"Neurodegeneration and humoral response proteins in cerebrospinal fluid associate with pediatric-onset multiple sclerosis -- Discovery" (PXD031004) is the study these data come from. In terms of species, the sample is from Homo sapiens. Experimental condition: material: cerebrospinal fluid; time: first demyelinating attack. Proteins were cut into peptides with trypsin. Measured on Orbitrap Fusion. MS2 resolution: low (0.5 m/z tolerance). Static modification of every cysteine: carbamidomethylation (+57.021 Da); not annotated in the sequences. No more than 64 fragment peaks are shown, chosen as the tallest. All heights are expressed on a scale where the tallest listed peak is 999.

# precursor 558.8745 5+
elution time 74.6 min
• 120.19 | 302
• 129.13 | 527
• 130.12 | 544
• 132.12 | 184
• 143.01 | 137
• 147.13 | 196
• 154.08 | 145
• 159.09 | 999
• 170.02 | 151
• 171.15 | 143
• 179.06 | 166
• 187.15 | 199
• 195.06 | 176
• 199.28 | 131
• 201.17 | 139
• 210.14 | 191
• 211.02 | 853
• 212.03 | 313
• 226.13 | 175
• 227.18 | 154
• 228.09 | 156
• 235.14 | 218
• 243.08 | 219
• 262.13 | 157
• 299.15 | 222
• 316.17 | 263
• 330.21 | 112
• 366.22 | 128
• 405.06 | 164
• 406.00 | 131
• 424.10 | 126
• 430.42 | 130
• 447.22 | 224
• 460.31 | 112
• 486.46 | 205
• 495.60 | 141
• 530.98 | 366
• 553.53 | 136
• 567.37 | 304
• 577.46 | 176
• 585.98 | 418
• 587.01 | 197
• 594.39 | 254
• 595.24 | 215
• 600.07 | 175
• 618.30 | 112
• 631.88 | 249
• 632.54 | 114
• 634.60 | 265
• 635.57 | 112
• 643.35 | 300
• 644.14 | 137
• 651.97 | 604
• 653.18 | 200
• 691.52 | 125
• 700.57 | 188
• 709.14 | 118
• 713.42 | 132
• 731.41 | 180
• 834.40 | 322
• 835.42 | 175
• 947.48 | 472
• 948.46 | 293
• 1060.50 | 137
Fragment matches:
- y1, 147.13
- y2, 262.13
- y4, 447.22
- y5, 594.39
- y6, 731.41
- y6²⁺, 366.22
- y9, 1060.50
- y9²⁺, 530.98
- y11²⁺, 651.97
- b2, 235.14
- b8, 834.40
- b9, 947.48
- b10²⁺, 567.37
- b11²⁺, 631.88
- y1-H2O, 129.13
- y1-NH3, 130.12
- y6-H2O, 713.42
- F immonium, 120.19
- W immonium, 159.09
- b8 M+1, 835.42
- b9 M+1, 948.46
Rank 1: SM[Oxidation]GGKEDLIWELLNQAQ[Deamidated]EHFGKDK
Probability: 90%
Mods: oxidation on M2 and deamidation on Q17
Calculated mass: 2789.3330 Da
Error: +1.1 ppm
Bond coverage: 12 of 23
Protein match: Serotransferrin (TF, P02787)
Protein positions: 274-297
Measured neutral mass: 2789.336 Da
Order not shown by the fragments: S1-M2, G3-L8, N14-Q15, A16-E18, G21-K22